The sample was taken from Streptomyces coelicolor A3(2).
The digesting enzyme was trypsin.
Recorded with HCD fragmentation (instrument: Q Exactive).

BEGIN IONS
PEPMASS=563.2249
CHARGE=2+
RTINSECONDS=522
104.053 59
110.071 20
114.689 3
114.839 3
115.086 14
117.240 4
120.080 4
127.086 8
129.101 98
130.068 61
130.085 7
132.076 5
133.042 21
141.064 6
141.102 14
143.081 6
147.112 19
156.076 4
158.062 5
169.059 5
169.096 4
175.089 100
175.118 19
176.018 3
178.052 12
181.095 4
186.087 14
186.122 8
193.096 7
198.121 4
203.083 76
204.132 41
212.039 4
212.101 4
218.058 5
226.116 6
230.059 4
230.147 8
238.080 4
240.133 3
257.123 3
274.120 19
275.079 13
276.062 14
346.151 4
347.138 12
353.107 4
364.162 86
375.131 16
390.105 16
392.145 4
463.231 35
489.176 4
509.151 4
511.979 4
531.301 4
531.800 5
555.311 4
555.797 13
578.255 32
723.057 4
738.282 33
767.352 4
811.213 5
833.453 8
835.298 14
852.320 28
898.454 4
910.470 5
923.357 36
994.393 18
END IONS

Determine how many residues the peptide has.
Its length is 10 residues.

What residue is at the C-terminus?
Lysine (K).

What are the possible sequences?
MAANC[Carbamidomethyl]DVC[Carbamidomethyl]GK (0.99)

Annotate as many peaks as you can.
175.09 a(2), 129.10 y(1)-H2O, 364.16 y(3), 203.08 b(2), 104.05 Imm-M, 204.13 y(2), 923.36 y(8), 463.23 y(4), 738.28 y(6), 578.26 y(5), 852.32 y(7), 133.04 Imm-C(cam), 147.11 y(1), 274.12 b(3), 994.39 y(9), 390.11 int. NC[Carbamidomethyl]D, 375.13 int. C[Carbamidomethyl]DV, 835.30 y(7)-NH3, 115.09 int. AA-CO, 186.09 int. AN, 276.06 int. C[Carbamidomethyl]D, 275.08 int. NC[Carbamidomethyl], 347.14 y(3)-NH3, 186.12 y(2)-H2O, 130.09 y(1)-NH3, 143.08 int. AA, 218.06 int. C[Carbamidomethyl]G, 346.15 y(3)-H2O, 257.12 int. AAN

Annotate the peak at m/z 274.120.
m/z 274.120: b(3), the first 3 residues (MAA), charge 1+.